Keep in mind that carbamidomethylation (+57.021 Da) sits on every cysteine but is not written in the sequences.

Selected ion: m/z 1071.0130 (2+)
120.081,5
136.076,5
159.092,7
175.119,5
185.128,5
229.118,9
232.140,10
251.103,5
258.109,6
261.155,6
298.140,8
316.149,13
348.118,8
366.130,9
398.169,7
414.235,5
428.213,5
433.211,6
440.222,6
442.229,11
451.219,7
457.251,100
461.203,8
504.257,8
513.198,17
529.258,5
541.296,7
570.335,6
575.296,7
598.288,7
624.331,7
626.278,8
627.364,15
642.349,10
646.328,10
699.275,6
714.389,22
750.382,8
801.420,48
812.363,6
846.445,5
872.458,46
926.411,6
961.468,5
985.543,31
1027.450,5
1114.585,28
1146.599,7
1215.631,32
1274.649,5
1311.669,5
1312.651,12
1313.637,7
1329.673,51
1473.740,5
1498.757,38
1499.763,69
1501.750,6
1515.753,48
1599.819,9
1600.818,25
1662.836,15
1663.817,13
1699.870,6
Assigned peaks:
175.119,y1 +R
232.140,y2 +G
457.251,y4 +PQ
570.335,y5 +L
714.389,y7 +SG
801.420,y8 +S
872.458,y9 +A
985.543,y10 +L
1114.585,y11 +E
1215.631,y12 +T
1329.673,y13 +N
1515.753,y14 +W
1662.836,y15 +F
229.118,b2 +ID
316.149,b3 +S
626.278,b5 +YF
812.363,b6 +W
926.411,b7 +N
1027.450,b8 +T
440.222,y4-NH3
1311.669,y13-H2O
1312.651,y13-NH3
298.140,b3-H2O
461.203,b4-H2O
598.288,a5
251.103,SY internal
348.118,DSY-H2O internal
366.130,DSY internal
398.169,SYF internal
513.198,DSYF internal
120.081,imm F
136.076,imm Y
159.092,imm W
First choice: IDSYFWNTELASSGLPQGR
Match confidence: 99%
Also possible: none in contention
Modifications: none | Monoisotopic mass: 2140.0225 Da | Precursor error: -5.2 ppm | Intensity explained: 64% | Cleavages seen: 15 of 18 | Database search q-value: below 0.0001 | Observed mass: 2140.011 Da | Order not fixed by the main ion series: I1-D2, S13-G14, P16-Q17
Probable co-eluting peptide: ALAGEVTPQQALDTVAAGWNK (2+, m/z 1070.56): b2 185.128, y2 261.155, b5 442.229, y4 504.257, b6 541.296, y5 575.296, b7 642.349, y6 646.328, y8 846.445, y9 961.468, y14 1498.757, y15 1599.819

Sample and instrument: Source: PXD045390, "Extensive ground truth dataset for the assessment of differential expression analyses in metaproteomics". Protein digestion was performed with trypsin. Spectra were recorded on Orbitrap Exploris 480 using HCD fragmentation.